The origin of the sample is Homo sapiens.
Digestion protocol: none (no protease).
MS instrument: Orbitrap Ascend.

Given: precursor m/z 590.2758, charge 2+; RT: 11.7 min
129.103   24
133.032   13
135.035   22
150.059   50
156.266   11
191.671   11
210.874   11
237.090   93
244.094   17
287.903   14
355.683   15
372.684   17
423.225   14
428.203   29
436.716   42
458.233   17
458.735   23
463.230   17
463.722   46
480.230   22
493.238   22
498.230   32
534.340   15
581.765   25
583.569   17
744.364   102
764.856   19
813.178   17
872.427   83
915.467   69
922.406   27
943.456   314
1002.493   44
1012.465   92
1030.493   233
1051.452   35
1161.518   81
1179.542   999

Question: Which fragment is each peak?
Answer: 150.06 is y1, 237.09 is y2, 244.09 is internal DQ, 372.68 is b6^2+, 428.20 is b7-17^2+, 436.72 is b7^2+, 463.23 is b8-18^2+, 463.72 is b8-17^2+, 581.77 is precursor-17^2+, 744.36 is b6, 872.43 is b7, 915.47 is a8, 922.41 is y8, 943.46 is b8, 1002.49 is a9, 1030.49 is b9, 1051.45 is y9, 1179.54 is precursor

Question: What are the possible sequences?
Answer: KERNTDQASM
How sure: confident, 99%

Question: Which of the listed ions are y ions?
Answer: y1, y2, y8 and y9.

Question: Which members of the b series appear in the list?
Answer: b6, b7, b8 and b9.